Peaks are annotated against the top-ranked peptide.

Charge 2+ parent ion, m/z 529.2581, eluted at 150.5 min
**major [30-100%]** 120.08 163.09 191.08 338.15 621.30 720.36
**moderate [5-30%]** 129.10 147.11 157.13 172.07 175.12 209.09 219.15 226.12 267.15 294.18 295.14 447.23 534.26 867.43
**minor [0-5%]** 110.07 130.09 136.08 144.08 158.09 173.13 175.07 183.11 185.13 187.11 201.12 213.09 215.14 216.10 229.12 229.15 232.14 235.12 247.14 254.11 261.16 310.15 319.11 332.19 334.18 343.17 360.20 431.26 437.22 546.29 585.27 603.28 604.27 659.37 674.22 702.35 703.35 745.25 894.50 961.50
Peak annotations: y1 (175.12), y2 (232.14), y3 (360.20), y4 (447.23), y5 (534.26), y6 (621.30), y7 (720.36), y8 (867.43), b1 (191.08), b2 (338.15), b3 (437.22), y1-NH3 (158.09), y3-NH3 (343.17), y6-H2O (603.28), y6-NH3 (604.27), y7-H2O (702.35), a1 (163.09), a2 (310.15), internal SS (175.07), internal VS (187.11), internal SQ (216.10), internal FV-CO (219.15), internal FV (247.14), internal FVS (334.18), Imm-F (120.08)
Best hit: (carb)-FFVSSSQGR
Reliability: secure, 99%
Modifications: carbamylation on the N-terminus
Formula: C46H68N14O15
Mass error: +2.6 ppm
Share of listed intensity explained: 77%
Species: Homo sapiens

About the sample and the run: Organism(s): Homo sapiens. Sample details: strain: HEK293T; material: cells; method: Q Exactive, data-dependent MS/MS. Proteolysis: trypsin. Fragment ions were generated by HCD.